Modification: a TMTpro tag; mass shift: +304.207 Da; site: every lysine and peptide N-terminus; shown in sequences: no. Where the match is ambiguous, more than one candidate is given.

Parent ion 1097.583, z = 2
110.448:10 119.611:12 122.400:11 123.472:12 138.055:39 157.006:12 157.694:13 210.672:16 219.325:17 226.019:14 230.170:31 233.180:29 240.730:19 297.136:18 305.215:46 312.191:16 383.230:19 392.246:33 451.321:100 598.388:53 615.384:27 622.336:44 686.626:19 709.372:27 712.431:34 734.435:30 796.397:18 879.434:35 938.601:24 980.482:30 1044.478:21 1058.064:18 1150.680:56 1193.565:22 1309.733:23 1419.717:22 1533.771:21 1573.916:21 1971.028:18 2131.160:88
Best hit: STESSM[+15.9949]TPDLLNFK
ID confidence: 99%
Lower-ranked matches: none close
Modified residues: oxidation on M6
Molecular formula: C83[13C]14H158N18[15N]4O32S
Theoretical neutral mass: 2193.1484 Da
Peak annotations: y1 451.321 | y2 598.388 | y3 712.431 | y5 938.601 | y7 1150.680 | b1 392.246 | b3 622.336 | b4 709.372 | b5 796.397 | b7 1044.478 | b6-CH4SO 879.434 | b7-CH4SO 980.482 | cleaved tag 305.215

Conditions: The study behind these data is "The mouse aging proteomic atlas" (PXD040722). The specimen is from Mus musculus. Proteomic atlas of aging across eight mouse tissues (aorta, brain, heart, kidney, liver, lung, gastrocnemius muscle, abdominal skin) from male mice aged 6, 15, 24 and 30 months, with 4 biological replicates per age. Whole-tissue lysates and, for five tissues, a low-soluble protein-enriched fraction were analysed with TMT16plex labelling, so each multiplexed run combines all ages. Experimental condition: strain: C57BL/6J; genotype: wild type; mixed in run: ages 6, 15, 24 and 30 months. The protease here was trypsin. Mass spectrometer used: Orbitrap Fusion Lumos.